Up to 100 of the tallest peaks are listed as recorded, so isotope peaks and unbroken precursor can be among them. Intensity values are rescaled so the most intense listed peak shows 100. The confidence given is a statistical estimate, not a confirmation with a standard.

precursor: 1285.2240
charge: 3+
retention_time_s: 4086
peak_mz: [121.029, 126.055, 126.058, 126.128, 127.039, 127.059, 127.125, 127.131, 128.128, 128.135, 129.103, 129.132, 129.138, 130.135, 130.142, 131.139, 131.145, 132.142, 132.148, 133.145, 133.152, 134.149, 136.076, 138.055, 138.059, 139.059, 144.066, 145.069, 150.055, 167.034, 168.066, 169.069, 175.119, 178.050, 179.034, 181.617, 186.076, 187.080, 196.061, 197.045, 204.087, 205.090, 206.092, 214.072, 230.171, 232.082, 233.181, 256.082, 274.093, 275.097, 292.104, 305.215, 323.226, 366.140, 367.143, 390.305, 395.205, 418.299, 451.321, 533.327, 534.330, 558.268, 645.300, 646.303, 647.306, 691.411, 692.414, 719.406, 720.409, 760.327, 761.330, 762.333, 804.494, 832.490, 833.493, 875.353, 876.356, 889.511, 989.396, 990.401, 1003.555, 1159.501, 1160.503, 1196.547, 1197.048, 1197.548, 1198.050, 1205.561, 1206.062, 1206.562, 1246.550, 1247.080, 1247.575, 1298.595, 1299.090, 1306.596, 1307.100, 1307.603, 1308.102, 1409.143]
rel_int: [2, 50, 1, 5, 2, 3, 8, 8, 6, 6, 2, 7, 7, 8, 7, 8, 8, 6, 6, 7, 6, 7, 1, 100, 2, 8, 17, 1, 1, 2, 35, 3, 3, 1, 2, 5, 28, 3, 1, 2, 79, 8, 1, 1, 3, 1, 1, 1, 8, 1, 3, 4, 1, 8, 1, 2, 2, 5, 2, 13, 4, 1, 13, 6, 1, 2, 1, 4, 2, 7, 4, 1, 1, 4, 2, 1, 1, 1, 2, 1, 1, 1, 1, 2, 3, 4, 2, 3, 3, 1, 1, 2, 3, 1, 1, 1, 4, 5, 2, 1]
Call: unknown

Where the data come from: Taxon: Mus musculus. Recorded for this sample: strain: C57BL/6J; material: substantia nigra; extract: phosphopeptide enrichment (Fe-NTA); method: TMTpro multiplex, Orbitrap LC-MS/MS; mixed conditions: alpha-synuclein monomer or preformed fibril injection, normoxia (21% oxygen) or hypoxia (11% oxygen). For digestion, trypsin was used. Method used for fragmentation: HCD.